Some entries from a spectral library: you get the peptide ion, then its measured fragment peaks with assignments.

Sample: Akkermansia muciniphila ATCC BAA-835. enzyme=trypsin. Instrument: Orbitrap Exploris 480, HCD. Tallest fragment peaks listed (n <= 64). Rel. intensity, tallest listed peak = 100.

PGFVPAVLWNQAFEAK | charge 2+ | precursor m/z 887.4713
101.071	2 <immonium Q>
110.071	9
120.081	20 <immonium F>
127.087	3 <a2>
129.102	13 <y1-H2O>
136.076	5
141.103	3 <int(PA-CO)>
143.118	2 <int(AV-CO)>
147.113	4 <y1>
155.082	32 <b2>
159.092	3 <immonium W>
169.097	6 <int(PA)>
171.113	2 <int(AV)>
173.129	3
175.119	2
201.124	3 <y2-NH3>
215.140	3
218.150	5 <y2>
219.150	7
229.155	3
268.166	8 <int(VPA)>
272.172	5
274.155	5 <a3>
302.150	100 <b3>
329.182	2 <y3-H2O>
347.192	2 <y3>
362.673	2
373.224	53 <a4>
381.252	5 <int(PAVL)>
401.219	32 <b4>
470.270	2
494.262	4 <y4>
498.270	3 <b5>
565.298	3 <y5>
567.330	3 <int(PAVLW)>
569.309	6 <b6>
668.377	5 <b7>
681.373	2 <int(PAVLWN)>
687.366	6 <y12^2>
693.357	4 <y6>
781.465	4 <b8>
782.453	2
807.403	11 <y7>
809.429	4
863.450	3
880.465	5
889.451	4
889.781	3
890.121	3
967.537	2 <b9>
993.480	16 <y8>
1014.578	4
1027.542	3
1106.566	15 <y9>
1156.581	5
1205.636	7 <y10>
1227.616	3
1276.665	5 <y11>
1281.737	3
1356.706	4 <y12-NH3>
1357.684	3
1373.724	74 <y12>
1472.795	3 <y13>
1473.778	3
Confidence in the match: 0.99

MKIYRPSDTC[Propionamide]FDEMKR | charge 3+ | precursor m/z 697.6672
101.829	3
101.884	3
104.053	16 <immonium M>
120.081	4 <immonium F>
129.102	84
136.075	3 <immonium Y>
147.059	3
157.134	2
175.119	13 <y1>
215.122	4
243.116	3 <b2-NH3>
260.143	15 <b2>
270.181	4
310.122	3
373.227	9 <b3>
413.202	2 <y6^2>
433.254	4 <int(IYR)>
434.257	6 <y3>
500.220	3 <y7^2>
528.809	2
529.310	4
550.746	3 <y8^2>
563.297	13 <y4>
605.327	2
605.831	2
611.289	2 <y14^3>
619.286	3
619.805	3
626.300	2
633.801	3 <b10^2>
636.632	4
640.307	4
641.842	2
648.313	5
653.987	11 <y15^3>
654.313	17
670.331	13
678.325	14 <y5>
680.310	3
689.309	3
691.993	3 <precursor-NH3^3>
692.315	4
700.302	3 <y11^2>
732.368	6
778.356	5 <y12^2>
778.855	5 <y12^2 isotope>
825.393	15 <y6>
851.373	3 <y13-NH3^2>
859.886	38 <y13^2>
861.374	4
907.423	4 <y14-H2O^2>
907.920	8 <y14-NH3^2>
916.429	100 <y14^2>
971.964	3 <y15-NH3^2>
980.476	22 <y15^2>
985.970	2
991.501	4 <b8>
999.443	5 <y7>
1056.609	4
1057.615	7
1100.486	7 <y8>
1269.561	4
1399.602	5 <y11>
1400.587	3
Confidence in the match: 0.90

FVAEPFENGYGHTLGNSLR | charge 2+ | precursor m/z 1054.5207
102.055	24 <immonium E>
110.071	100 <immonium H>
120.081	26 <immonium F>
129.102	26
136.076	21 <immonium Y>
171.076	17
173.093	17
175.122	28 <y1>
185.092	22
189.087	61
216.098	29 <int(EN-CO)>
217.082	71
217.133	15 <int(PF-CO)>
226.082	43 <int(EN-H2O)>
244.093	66 <int(EN)>
245.130	15 <int(PF)>
249.123	16
286.142	15
327.130	26
331.125	38
345.141	21
374.172	19 <int(EPF)>
432.172	15
449.252	20
460.165	28
546.302	55 <y5>
587.802	16 <y11^2>
644.825	27 <y12^2>
659.385	48 <y6>
760.432	74 <y7>
822.399	15 <y15-H2O^2>
822.898	32 <y15-NH3^2>
831.407	87 <y15^2>
887.420	16 <y16-NH3^2>
897.488	31 <y8>
931.445	21 <y17^2>
954.511	69 <y9>
985.483	16
991.162	25
991.488	30
1046.513	16
1096.538	18
1105.062	20
1105.544	41
1117.589	31 <y10>
1126.923	14
1129.162	18
1129.591	18
1150.599	19
1150.932	18
1174.608	31 <y11>
1184.619	16
1189.633	15
1193.614	17
1218.306	15
1232.973	23
1233.311	15
1258.656	29
1288.636	33 <y12>
1293.674	22
1294.205	30
1299.673	16
1344.230	19
1661.805	28 <y15>
Confidence in the match: 0.99